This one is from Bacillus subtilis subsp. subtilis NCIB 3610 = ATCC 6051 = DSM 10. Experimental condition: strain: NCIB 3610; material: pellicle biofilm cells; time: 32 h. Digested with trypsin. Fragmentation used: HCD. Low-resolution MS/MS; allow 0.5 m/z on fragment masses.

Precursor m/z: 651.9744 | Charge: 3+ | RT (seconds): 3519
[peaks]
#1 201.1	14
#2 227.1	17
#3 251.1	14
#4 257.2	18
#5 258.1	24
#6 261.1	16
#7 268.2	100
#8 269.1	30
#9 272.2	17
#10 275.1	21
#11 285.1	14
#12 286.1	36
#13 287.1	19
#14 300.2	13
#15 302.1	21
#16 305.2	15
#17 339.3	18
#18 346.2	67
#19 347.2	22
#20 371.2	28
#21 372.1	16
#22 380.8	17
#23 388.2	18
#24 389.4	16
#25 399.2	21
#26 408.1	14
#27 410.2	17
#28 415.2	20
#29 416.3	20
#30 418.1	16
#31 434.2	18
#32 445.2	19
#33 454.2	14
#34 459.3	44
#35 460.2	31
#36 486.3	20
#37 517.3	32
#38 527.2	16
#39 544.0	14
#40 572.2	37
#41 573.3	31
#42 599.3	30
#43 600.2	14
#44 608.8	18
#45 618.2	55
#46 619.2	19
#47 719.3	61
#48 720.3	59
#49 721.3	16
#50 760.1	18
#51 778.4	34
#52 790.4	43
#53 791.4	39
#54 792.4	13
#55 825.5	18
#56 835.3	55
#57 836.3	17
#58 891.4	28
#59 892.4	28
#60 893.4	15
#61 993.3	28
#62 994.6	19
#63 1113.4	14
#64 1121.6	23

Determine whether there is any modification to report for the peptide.
Yes: carbamidomethylation on C11.

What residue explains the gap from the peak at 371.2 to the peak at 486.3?
Here the gap is 115.1, a match for aspartate (D) with its residue mass of 115.0.

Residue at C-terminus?
Arginine (R)

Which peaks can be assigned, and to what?
719.3 b12++, 618.2 y5, 835.3 y7, 778.4 y6, 517.3 y4, 599.3 b5, 371.2 b3, 486.3 b4, 619.2 y5 isotope, 257.2 y2-NH3, 388.2 y3, 836.3 y7 isotope, 1113.4 y9, 600.2 b5 isotope

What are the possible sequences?
ALWDILEDYGC[Carbamidomethyl]TENVR - 0.99

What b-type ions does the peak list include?
b3, b4, b5 and b12.

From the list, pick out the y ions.
y3, y4, y5, y6, y7 and y9.

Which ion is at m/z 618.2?
m/z 618.2 is identified as y5, representing the last 5 residues (TENVR), charge 1+.